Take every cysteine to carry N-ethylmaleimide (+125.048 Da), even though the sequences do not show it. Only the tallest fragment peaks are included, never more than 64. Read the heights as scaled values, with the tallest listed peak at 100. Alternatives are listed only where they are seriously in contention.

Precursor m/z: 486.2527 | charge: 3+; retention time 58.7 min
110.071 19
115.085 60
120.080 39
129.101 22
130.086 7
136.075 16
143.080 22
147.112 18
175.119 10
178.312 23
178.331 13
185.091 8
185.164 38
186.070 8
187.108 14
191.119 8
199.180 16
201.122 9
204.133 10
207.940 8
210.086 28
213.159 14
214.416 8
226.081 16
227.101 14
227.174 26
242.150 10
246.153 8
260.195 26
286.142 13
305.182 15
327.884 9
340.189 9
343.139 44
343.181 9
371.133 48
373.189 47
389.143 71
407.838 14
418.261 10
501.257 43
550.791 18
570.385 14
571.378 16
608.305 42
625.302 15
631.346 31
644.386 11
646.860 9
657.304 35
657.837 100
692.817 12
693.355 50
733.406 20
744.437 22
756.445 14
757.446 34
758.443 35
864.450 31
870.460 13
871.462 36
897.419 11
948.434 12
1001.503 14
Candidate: AAVDVHMSDLITGK [very strong, 99%]
Molecular formula: C62H105N17O21S; Intensity explained: 37%; Cleavages seen: 11 of 13; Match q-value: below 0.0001; Peptide ends: one end was not made by the enzyme; Order taken from the database: S8-L10
Fragment assignments: y1 at 147.112 | y2 at 204.133 | y3 at 305.182 | y4 at 418.261 | y7 at 733.406 | y8 at 864.450 | y9 at 1001.503 | y9(2+) at 501.257 | y10(2+) at 550.791 | y11(2+) at 608.305 | y12(2+) at 657.837 | y13(2+) at 693.355 | b2 at 143.080 | b3 at 242.150 | y1-H2O at 129.101 | y1-NH3 at 130.086 | y2-NH3 at 187.108 | y4-NH3(2+) at 201.122 | a2 at 115.085 | immonium H at 110.071

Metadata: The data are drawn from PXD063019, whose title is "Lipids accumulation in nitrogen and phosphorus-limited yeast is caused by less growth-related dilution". Species in the dataset: Yarrowia lipolytica and Rhodotorula toruloides. The sample: strain: IFO0880; material: cells; method: label-free data-dependent acquisition, Orbitrap Fusion Lumos. The digest was prepared with trypsin. Fragmentation by HCD.